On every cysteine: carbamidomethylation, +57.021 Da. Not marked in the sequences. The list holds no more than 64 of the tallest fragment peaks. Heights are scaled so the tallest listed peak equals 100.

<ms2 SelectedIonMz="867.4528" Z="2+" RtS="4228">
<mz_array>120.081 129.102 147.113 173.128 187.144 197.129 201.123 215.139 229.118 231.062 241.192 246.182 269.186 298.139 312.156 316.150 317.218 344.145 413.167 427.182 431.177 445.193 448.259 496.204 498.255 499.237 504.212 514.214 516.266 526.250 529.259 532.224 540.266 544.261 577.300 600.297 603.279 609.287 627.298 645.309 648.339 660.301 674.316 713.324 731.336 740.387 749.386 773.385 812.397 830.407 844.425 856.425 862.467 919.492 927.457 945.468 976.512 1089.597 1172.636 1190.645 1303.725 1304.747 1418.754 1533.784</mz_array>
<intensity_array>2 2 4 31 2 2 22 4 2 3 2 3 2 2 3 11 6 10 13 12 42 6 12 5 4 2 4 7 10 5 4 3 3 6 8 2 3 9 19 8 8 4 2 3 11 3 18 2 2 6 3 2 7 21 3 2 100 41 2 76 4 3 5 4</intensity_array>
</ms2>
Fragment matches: 147.11 = y1 +K; 246.18 = y2 +V; 317.22 = y3 +A; 448.26 = y4 +M; 577.30 = y5 +E; 648.34 = y6 +A; 749.39 = y7 +T; 862.47 = y8 +I; 919.49 = y9 +G; 976.51 = y10 +G; 1089.60 = y11 +I; 1190.65 = y12 +T; 1303.73 = y13 +I; 1418.75 = y14 +D; 1533.78 = y15 +D; 201.12 = b2 +SI; 316.15 = b3 +D; 431.18 = b4 +D; 544.26 = b5 +I; 645.31 = b6 +T; 129.10 = y1-18; 1172.64 = y12-18; 298.14 = b3-18; 413.17 = b4-18; 526.25 = b5-18; 627.30 = b6-18; 740.39 = b7-18; 173.13 = a2; 516.27 = a5; 187.14 = int. IT-28; 197.13 = int. IT-18; 215.14 = int. IT; 229.12 = int. ID; 231.06 = int. DD; 344.15 = int. IDD; 445.19 = int. DDIT
What it could be:
1) SIDDITIGGITAEMAVK	99%
Modified residues: none | Molecular formula: C74H128N18O27S | Calculated mass: 1732.8917 Da | Intensity explained: 82% | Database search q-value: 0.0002 | Measured neutral mass: 1732.891 Da | Stretches of unproven order: S1-I2

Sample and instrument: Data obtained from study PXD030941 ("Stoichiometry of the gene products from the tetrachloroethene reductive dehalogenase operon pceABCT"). The proteins had been digested by trypsin. The peptides were measured on Orbitrap Exploris 480.